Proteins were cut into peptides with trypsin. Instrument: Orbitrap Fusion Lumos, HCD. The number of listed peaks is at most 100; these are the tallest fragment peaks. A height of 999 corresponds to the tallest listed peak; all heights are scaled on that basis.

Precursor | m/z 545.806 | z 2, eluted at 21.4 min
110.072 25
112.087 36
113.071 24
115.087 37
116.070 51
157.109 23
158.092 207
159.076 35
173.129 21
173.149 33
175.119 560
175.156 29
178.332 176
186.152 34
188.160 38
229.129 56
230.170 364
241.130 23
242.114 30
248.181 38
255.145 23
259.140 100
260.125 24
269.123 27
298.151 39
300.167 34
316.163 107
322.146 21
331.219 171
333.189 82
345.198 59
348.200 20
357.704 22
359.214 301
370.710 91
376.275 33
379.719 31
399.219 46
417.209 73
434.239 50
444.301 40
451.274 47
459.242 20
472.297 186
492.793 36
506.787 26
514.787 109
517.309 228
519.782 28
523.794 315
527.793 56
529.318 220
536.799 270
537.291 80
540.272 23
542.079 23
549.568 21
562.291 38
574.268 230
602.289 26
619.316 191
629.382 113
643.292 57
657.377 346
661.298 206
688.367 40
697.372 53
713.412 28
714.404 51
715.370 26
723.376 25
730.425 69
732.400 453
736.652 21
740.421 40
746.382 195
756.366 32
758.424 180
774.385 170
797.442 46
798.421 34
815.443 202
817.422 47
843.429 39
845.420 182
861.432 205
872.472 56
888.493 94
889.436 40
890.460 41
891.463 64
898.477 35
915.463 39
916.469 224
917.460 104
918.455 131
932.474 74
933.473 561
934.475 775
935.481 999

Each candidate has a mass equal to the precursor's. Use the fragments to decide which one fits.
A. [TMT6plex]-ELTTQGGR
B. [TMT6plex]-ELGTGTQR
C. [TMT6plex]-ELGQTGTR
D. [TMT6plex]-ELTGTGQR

C
Matched b and y ions: 5 for A, 7 for B, 12 for C and 5 for D.

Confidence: confident, 99%
Fragment ions: 175.119 [y1] | 333.189 [y3] | 434.239 [y4] | 562.291 [y5] | 619.316 [y6] | 732.400 [y7] | 359.214 [b1] | 472.297 [b2] | 529.318 [b3] | 657.377 [b4] | 758.424 [b5] | 815.443 [b6] | 157.109 [y1-H2O] | 158.092 [y1-NH3] | 259.140 [y2-NH3] | 316.163 [y3-NH3] | 417.209 [y4-NH3] | 602.289 [y6-NH3] | 715.370 [y7-NH3] | 740.421 [b5-H2O] | 797.442 [b6-H2O] | 798.421 [b6-NH3] | 898.477 [b7-H2O] | 331.219 [a1] | 444.301 [a2] | 629.382 [a4] | 730.425 [a5] | 536.799 [precursor-H2O++] | 537.291 [precursor-NH3++] | 242.114 [int TGT-H2O] | 260.125 [int TGT] | 112.087 [imm R-NH3] | 230.170 [cleaved tag]